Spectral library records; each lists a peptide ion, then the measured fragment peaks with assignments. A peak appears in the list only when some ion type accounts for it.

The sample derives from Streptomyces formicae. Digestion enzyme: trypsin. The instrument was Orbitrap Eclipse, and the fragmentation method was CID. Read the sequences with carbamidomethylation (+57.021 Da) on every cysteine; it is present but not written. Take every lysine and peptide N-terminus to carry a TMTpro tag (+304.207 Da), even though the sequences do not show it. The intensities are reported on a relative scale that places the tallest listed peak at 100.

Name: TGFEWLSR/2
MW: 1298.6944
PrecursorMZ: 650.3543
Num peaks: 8
406.267 15 b1+
561.308 80 y4+
610.357 10 b3+
641.359 100 parent-H2O++
739.398 91 b4+
925.475 43 b5+
1038.548 25 b6+
1125.597 25 b7+
ID confidence: near certain